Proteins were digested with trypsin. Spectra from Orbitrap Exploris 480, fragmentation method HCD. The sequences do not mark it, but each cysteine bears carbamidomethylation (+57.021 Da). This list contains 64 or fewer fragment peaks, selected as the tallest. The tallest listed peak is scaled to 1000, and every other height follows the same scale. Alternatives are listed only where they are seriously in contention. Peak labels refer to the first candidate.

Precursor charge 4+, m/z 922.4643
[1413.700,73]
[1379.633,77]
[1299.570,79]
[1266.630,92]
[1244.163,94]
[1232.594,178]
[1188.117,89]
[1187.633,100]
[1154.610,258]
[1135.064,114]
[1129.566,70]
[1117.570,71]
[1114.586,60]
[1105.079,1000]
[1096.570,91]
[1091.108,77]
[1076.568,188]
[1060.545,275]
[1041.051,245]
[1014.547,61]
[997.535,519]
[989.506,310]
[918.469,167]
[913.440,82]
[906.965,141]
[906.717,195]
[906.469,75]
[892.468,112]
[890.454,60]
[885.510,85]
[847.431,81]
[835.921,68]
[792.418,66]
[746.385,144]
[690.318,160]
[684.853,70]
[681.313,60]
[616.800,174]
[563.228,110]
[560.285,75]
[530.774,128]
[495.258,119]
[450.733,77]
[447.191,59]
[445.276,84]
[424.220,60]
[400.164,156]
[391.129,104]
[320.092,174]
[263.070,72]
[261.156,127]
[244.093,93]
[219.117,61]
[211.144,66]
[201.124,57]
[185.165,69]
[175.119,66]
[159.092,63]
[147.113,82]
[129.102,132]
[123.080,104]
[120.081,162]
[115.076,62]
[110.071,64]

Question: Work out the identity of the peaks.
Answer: 147.113 [y1]; 261.156 [y2]; 445.276 [y4]; 885.510 [y8]; 1014.547 [y9]; 1129.566 [y10]; 1266.630 [y11]; 1413.700 [y12]; 835.921 [y15(2+)]; 892.468 [y16(2+)]; 997.535 [y18(2+)]; 1041.051 [y19(2+)]; 1076.568 [y20(2+)]; 1105.079 [y21(2+)]; 1154.610 [y22(2+)]; 560.285 [b5]; 746.385 [b7]; 847.431 [b8]; 424.220 [b8(2+)]; 918.469 [b9]; 989.506 [b10]; 495.258 [b10(2+)]; 1060.545 [b11]; 530.774 [b11(2+)]; 1117.570 [b12]; 1232.594 [b13]; 616.800 [b13(2+)]; 1379.633 [b14]; 690.318 [b14(2+)]; 129.102 [y1-18]; 1096.570 [y21-17(2+)]; 450.733 [b9-18(2+)]; 681.313 [b14-18(2+)]; 906.469 [prec-64(4+)]; 201.124 [int(VT)]; 211.144 [int(PL)]; 244.093 [int(AGD)]; 263.070 [int(DM[+15.9949])]; 320.092 [int(GDM[+15.9949])]; 391.129 [int(AGDM[+15.9949])]; 400.164 [int(FHD)]; 110.071 [immonium H]; 120.081 [immonium F]; 906.717 [prec-64(4+) iso1]; 906.965 [prec-64(4+) iso2]

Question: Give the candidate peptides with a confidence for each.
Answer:
  KGNPYSVTAAAGDM[+15.9949]VGASPLLSGLFHDEPTIEALNK 0.99

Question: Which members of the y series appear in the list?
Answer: y1, y2, y4, y8, y9, y10, y11, y12, y15, y16, y18, y19, y20, y21 and y22.

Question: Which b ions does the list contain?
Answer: b5, b7, b8, b9, b10, b11, b12, b13 and b14.